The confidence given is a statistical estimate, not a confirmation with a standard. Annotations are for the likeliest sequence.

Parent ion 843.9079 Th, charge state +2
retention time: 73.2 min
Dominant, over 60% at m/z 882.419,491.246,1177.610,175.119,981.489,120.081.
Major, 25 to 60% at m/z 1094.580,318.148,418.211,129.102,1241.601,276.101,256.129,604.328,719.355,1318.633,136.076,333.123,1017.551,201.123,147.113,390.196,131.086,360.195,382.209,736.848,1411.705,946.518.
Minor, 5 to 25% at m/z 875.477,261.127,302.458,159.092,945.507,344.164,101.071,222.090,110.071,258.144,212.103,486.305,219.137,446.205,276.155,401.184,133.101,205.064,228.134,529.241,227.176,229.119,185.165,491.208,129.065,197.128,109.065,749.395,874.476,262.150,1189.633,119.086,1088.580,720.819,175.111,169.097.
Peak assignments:
* 101.071 = a2
* 129.065 = b2
* 129.102 = y1-H2O
* 136.076 = immonium Y
* 147.113 = y1
* 212.103 = b3-CH4SO
* 258.144 = y2-H2O
* 276.101 = b3
* 276.155 = y2
* 318.148 = internal M(+15.99)GI
* 333.123 = b4
* 360.195 = internal M(+15.99)LV
* 382.209 = b5-CH4SO
* 390.196 = y3
* 418.211 = a5
* 446.205 = b5
* 491.246 = y4
* 529.241 = b6-CH4SO
* 604.328 = y5
* 719.355 = y6
* 882.419 = y7
* 981.489 = y8
* 1094.580 = y9
* 1177.610 = y10-CH4SO
* 1241.601 = y10
* 1411.705 = y12
Candidate: GAM(+15.99)GIM(+15.99)LVYDITNEK
Est. probability: 0.99
Lower-ranked matches: none close
PTMs: oxidation on M3 and oxidation on M6; Calculated mass: 1685.8004 Da; Bond coverage: 13 of 14; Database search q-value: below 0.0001; Residues whose order the peaks leave open: G1-A2

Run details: Organism(s): Homo sapiens. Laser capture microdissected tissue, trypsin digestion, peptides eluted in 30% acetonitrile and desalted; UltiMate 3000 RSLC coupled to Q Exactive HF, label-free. Conditions of this sample: material: lung tissue, laser capture microdissected; clinical group: non-fibrotic control. Enzyme used for proteolysis: trypsin. MS/MS on Q Exactive HF, fragmentation by HCD.